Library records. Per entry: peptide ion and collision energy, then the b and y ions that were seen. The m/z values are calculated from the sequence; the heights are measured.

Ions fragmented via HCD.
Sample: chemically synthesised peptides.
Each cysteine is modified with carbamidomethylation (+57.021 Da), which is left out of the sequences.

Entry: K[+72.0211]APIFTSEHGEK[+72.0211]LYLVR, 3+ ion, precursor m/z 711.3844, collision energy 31
175.119 : 10000 y1
272.160 : 7778 b2
274.187 : 1564 y2
369.213 : 619 b3
387.271 : 1320 y3
482.297 : 1818 b4
525.303 : 486 y8++
542.277 : 89 b9++
550.335 : 315 y4
593.833 : 1898 y9++
663.419 : 112 y5
701.870 : 547 y11++
735.367 : 182 b12++
791.909 : 443 b13++
825.928 : 9546 y13++
863.535 : 909 y6
873.441 : 1588 b14++
882.470 : 2725 y14++
930.996 : 8882 y15++
966.515 : 961 y16++
979.517 : 819 b16++
992.578 : 111 y7
1049.599 : 1796 y8
1083.547 : 218 b9
1140.568 : 100 b10
1315.700 : 201 y10
1402.733 : 393 y11
1503.780 : 678 y12
1650.849 : 398 y13

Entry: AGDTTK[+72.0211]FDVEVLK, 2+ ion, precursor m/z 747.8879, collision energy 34
129.066 : 1680 b2
147.113 : 3770 y1
244.093 : 2620 b3
260.197 : 3408 y2
345.140 : 1559 b4
359.265 : 2052 y3
488.308 : 1379 y4
587.376 : 2937 y5
702.403 : 2915 y6
849.472 : 10000 y7
1049.588 : 4270 y8
1150.635 : 2957 y9

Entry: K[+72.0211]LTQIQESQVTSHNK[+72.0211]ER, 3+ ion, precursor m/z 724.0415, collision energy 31
175.119 : 6392 y1
272.160 : 657 b4++
314.207 : 9771 b2
378.193 : 2766 y5++
392.732 : 634 b6++
415.255 : 4534 b3
421.709 : 333 y6++
472.233 : 2822 y7++
504.278 : 934 y3
521.767 : 1565 y8++
543.314 : 1472 b4
618.321 : 3074 y4
629.313 : 2710 y10++
656.398 : 1985 b5
693.834 : 3030 y11++
755.379 : 2098 y5
757.863 : 6704 y12++
784.456 : 90 b6
814.405 : 10000 y13++
842.411 : 5439 y6
878.435 : 2023 y14++
928.958 : 9131 y15++
943.459 : 8789 y7
985.500 : 2341 y16++
1042.528 : 5410 y8
1128.589 : 207 b9
1170.586 : 2136 y9
1257.618 : 1510 y10
1386.661 : 3130 y11
1514.719 : 1719 y12
1627.803 : 92 y13

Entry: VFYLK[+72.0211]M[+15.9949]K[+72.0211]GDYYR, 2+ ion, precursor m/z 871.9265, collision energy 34
175.119 : 4229 y1
247.144 : 10000 b2
338.182 : 2175 y2
410.207 : 3997 b3
501.246 : 5254 y3
510.726 : 284 y7++
523.292 : 259 b4
610.784 : 1499 y8++
616.273 : 1252 y4
667.326 : 280 y9++
673.294 : 5332 y5
748.858 : 374 y10++
822.392 : 582 y11++
870.443 : 306 b6
873.410 : 5435 y6
1020.445 : 5249 y7
1220.562 : 4580 y8
1333.646 : 2031 y9
1496.709 : 1178 y10

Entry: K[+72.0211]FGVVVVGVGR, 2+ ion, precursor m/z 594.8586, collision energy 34
175.119 : 989 y1
232.140 : 491 y2
331.209 : 91 y3
348.192 : 1814 b2
388.230 : 1399 y4
405.213 : 2737 b3
487.299 : 1639 y5
504.282 : 801 b4
586.367 : 2629 y6
603.350 : 513 b5
685.436 : 5161 y7
702.419 : 367 b6
784.504 : 931 y8
841.525 : 10000 y9
988.594 : 2922 y10

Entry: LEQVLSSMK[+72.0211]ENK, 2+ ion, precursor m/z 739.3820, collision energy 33
147.113 : 1559 y1
243.134 : 4907 b2
261.156 : 2502 y2
371.193 : 8677 b3
390.198 : 1417 y3
470.261 : 2081 b4
590.314 : 1953 y4
609.308 : 1052 b10++
721.355 : 1450 y5
808.387 : 2764 y6
895.419 : 10000 y7
1008.503 : 9766 y8
1107.571 : 3809 y9

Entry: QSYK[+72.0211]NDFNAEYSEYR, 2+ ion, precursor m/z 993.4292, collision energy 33
175.119 : 7466 y1
216.098 : 2009 b2
338.182 : 6704 y2
379.161 : 2942 b3
467.225 : 1252 y3
554.257 : 4170 y4
717.320 : 5776 y5
846.363 : 4487 y6
917.400 : 5874 y7
1031.443 : 5347 y8
1178.511 : 7603 y9
1293.538 : 5474 y10
1407.581 : 10000 y11
1607.697 : 2771 y12
1770.761 : 1790 y13

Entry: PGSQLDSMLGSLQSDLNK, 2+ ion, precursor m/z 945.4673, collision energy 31
147.113 : 4189 y1
242.114 : 2413 b3
261.156 : 7544 y2
370.172 : 5786 b4
374.240 : 5317 y3
483.256 : 2218 b5
489.267 : 2791 y4
576.299 : 5049 y5
598.283 : 10000 b6
685.315 : 1666 b7
704.343 : 1891 y13++
704.357 : 1891 y6
816.356 : 2208 b8
929.440 : 1076 b9
961.495 : 3728 y9
1073.493 : 433 b11
1074.579 : 2028 y10
1205.620 : 703 y11
1292.651 : 2484 y12
1314.636 : 464 b13
1401.668 : 317 b14
1407.678 : 1519 y13

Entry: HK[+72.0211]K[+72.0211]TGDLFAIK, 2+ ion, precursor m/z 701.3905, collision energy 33
147.113 : 10000 y1
260.197 : 4087 y2
331.234 : 2324 y3
338.182 : 6772 b2
406.201 : 1249 b6++
462.743 : 1560 b7++
478.302 : 1344 y4
591.386 : 1719 y5
811.394 : 6328 b6
864.483 : 3254 y8
924.479 : 9087 b7
1064.599 : 3784 y9
1071.547 : 3535 b8
1142.584 : 7646 b9
1255.668 : 2045 b10
1264.715 : 3381 y10

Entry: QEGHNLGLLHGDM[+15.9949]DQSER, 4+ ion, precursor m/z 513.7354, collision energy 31
175.119 : 7866 y1
226.598 : 255 b4++
258.108 : 279 b2
283.620 : 812 b5++
304.162 : 1639 y2
367.193 : 100 b10+++
386.200 : 141 b11+++
391.161 : 71 y6++
391.194 : 10000 y3
452.189 : 268 b4
519.252 : 3142 y4
545.715 : 2708 y9++
566.232 : 98 b5
602.257 : 1338 y10++
658.799 : 546 y11++
687.309 : 4529 y12++
736.337 : 763 b7
743.851 : 1423 y13++
767.341 : 514 b14++
781.315 : 118 y6
800.873 : 1152 y14++
896.341 : 353 y7
953.363 : 2112 y8

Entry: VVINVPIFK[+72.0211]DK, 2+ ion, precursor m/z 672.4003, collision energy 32
147.113 : 491 y1
199.144 : 4963 b2
262.140 : 607 y2
312.228 : 373 b3
410.234 : 399 y6++
426.271 : 1182 b4
459.768 : 222 y7++
462.256 : 1970 y3
525.340 : 611 b5
573.332 : 226 y9++
609.324 : 1904 y4
722.408 : 501 y5
819.461 : 10000 y6
918.529 : 1479 y7
1032.572 : 1294 y8
1145.656 : 2067 y9
1244.725 : 136 y10